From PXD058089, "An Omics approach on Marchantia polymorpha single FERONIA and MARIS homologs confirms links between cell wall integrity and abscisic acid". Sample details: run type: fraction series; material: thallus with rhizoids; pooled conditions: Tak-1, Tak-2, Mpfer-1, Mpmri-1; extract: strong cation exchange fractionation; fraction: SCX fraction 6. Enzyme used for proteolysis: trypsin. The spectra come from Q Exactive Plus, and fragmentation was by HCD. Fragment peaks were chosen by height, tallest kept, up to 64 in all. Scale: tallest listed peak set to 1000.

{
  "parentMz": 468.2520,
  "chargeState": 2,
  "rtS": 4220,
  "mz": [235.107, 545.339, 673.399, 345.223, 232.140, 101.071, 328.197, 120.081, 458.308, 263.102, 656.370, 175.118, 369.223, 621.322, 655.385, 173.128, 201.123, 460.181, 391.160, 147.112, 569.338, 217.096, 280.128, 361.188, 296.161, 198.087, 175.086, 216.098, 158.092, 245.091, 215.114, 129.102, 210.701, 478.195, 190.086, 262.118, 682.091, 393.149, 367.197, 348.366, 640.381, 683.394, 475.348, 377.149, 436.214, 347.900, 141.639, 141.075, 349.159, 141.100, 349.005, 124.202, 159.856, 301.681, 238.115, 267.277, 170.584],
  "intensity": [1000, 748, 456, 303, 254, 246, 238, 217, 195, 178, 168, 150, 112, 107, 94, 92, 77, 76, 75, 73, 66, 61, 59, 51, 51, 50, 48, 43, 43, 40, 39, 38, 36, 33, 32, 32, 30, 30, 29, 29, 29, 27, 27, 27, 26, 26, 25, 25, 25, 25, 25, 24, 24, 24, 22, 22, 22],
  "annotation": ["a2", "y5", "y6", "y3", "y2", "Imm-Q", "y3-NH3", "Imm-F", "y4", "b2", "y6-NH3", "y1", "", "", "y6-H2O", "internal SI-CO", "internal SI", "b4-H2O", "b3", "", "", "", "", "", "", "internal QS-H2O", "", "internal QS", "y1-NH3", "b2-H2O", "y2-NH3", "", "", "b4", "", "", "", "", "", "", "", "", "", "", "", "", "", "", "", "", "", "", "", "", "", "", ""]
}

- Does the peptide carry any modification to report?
  None.

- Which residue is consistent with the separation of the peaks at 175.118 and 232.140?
  The residue mass of glycine (G) is 57.021, which matches the gap of 57.022.

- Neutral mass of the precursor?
  Using (m/z − 1.00728) × 2, the mass is 934.489 Da.

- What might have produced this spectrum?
  DFQSIIGR
Match confidence: very high, 99%
Other contenders: nothing close

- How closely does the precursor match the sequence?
  Calculated m/z: 468.2509; error: +2.4 ppm.